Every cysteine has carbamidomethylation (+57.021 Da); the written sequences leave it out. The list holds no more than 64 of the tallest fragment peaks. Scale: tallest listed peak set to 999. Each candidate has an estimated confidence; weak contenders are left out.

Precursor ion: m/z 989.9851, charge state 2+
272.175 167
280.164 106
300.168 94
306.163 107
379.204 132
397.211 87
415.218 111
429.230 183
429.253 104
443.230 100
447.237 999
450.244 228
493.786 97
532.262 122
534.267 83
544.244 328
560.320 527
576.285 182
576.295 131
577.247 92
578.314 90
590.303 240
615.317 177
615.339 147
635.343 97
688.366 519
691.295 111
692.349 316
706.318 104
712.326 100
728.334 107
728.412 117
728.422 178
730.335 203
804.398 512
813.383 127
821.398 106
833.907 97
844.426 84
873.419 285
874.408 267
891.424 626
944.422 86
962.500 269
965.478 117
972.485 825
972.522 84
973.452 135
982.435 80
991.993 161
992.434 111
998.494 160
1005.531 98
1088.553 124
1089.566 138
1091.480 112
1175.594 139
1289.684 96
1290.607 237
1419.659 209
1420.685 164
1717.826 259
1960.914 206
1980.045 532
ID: LFWLEDSVPAENQAGFR [99%]
Mods: none
Molecular formula: C91H131N23O27
Bonds covered: 10 of 16
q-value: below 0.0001
Taxon: Caulobacter vibrioides
Neutral mass: 1977.956 Da
Assigned peaks:
y3 379.204
int. VPAE 397.211
b3-18 429.230
b3 447.237
y4 450.244
int. WLED 544.244
b4 560.320
int. FWLE 576.285
y5 578.314
y6 692.349
b6 804.398
y7 821.398
b7-18 873.419
y8-18 874.408
b7 891.424
b8-18 972.485
y10 1088.553
y11 1175.594
y12 1290.607
y13 1419.659

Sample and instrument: Sample species: Caulobacter vibrioides NA1000. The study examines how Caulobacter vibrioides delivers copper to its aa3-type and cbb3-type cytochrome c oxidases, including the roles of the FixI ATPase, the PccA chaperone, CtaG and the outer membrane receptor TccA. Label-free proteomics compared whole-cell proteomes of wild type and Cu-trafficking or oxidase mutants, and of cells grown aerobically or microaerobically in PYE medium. Recorded for this sample: strain: NA1000; material: whole cells. Protease: trypsin. MS/MS acquired on timsTOF Pro.